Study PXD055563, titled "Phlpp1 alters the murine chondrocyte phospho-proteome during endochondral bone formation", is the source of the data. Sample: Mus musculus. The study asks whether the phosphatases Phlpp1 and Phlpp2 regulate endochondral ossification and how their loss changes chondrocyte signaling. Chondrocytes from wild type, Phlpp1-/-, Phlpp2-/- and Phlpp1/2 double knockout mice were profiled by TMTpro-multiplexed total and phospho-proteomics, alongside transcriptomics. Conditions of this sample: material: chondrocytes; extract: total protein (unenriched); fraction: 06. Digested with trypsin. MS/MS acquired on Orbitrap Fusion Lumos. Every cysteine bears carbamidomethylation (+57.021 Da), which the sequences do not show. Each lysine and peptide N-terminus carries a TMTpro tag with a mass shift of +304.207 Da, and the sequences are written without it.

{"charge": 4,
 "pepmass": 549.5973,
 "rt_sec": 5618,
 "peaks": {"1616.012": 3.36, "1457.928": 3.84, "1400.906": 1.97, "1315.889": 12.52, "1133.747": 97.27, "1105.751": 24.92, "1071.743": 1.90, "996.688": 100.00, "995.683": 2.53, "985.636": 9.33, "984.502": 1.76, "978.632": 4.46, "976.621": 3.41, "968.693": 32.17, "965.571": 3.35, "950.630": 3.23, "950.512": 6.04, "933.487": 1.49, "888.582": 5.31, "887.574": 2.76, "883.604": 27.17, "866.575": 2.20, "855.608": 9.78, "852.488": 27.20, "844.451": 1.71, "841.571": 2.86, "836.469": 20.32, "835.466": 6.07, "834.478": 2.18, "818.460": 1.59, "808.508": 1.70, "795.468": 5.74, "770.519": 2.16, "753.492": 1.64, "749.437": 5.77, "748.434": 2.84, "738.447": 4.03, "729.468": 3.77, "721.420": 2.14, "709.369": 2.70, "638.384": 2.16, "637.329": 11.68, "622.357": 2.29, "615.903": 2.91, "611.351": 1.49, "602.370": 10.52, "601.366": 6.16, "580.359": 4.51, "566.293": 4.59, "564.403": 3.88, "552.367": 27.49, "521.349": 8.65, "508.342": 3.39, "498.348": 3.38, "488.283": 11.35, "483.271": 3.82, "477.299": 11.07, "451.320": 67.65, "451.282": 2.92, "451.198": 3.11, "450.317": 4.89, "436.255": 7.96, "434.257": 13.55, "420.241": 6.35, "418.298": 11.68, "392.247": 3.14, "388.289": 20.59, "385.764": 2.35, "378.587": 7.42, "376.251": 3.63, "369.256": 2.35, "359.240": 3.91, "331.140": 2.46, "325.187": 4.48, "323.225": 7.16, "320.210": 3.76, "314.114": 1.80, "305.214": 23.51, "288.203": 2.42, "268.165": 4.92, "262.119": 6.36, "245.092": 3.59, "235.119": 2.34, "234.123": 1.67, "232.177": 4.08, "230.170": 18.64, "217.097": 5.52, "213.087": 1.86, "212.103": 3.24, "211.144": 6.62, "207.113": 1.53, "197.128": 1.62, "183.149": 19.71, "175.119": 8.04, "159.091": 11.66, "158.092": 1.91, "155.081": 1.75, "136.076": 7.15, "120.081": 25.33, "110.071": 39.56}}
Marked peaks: 110.071 (imm H) | 159.091 (imm W) | 183.149 (int(PL-CO)) | 197.128 (int(PV)) | 211.144 (int(PL)) | 235.119 (int(HP)) | 268.165 (int(PLG)) | 305.214 (cleaved tag) | 325.187 (int(PLGG)) | 378.587 (b7 3+) | 385.764 (b4 2+) | 451.320 (y1) | 552.367 (y2) | 615.903 (b8 2+) | 721.420 (y3-NH3) | 729.468 (b11 2+) | 738.447 (y3) | 753.492 (b4-NH3) | 770.519 (b4) | 795.468 (y4) | 834.478 (y5-H2O) | 835.466 (y5-NH3) | 852.488 (y5) | 855.608 (a5) | 866.575 (b5-NH3) | 883.604 (b5) | 965.571 (y6) | 968.693 (a6) | 996.688 (b6) | 1105.751 (a7) | 1133.747 (b7) | 1400.906 (b10) | 1457.928 (b11)
ID: RPVLLLHPLGGWTK (confident)
Mods: only the fixed ones
Intensity explained: 60%
Backbone bonds with an ion: 10 of 13
Organism: Mus musculus
Observed mass: 2194.360 Da
Residues whose order the peaks leave open: R1-L4